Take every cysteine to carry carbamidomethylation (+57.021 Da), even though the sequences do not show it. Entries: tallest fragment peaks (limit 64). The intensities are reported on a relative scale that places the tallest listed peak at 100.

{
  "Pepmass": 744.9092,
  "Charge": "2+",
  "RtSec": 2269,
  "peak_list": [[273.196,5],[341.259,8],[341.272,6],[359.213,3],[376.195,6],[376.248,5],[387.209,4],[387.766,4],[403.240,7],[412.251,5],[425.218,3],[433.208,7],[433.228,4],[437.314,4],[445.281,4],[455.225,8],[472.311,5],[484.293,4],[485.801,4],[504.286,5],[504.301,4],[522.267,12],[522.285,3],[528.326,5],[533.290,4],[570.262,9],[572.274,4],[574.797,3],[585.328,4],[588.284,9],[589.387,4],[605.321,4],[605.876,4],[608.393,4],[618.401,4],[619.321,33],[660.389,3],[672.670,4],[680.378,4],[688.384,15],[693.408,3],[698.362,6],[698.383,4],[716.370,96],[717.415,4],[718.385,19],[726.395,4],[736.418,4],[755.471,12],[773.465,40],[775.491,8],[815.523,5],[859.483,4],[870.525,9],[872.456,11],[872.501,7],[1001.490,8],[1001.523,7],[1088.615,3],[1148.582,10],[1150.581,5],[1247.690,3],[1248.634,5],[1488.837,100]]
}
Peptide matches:
- LKVFEGVPPPYDK (prob. 99%)
Elemental formula: C72H109N15O19 | Monoisotopic mass: 1487.8024 Da | Error: +1.0 ppm | Explained intensity: 61% | Bond coverage: 7 of 12 | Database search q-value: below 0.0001 | Species: Arabidopsis thaliana | Measured neutral mass: 1487.804 Da
Marked peaks: 522.27: y4; 619.32: y5; 716.37: y6; 872.46: y8; 1001.49: y9; 1148.58: y10; 574.80: y10^2; 688.38: y12^2; 341.26: b3; 773.47: b7; 870.53: b8; 484.29: b9^2; 698.36: y6-H2O; 736.42: precursor-NH3^2; 1488.84: precursor; 504.29: internal KVFE; 570.26: internal PPPYD

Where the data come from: Sample source (organism): Arabidopsis thaliana. Protease for the digest: trypsin. Measured on timsTOF Pro (CID).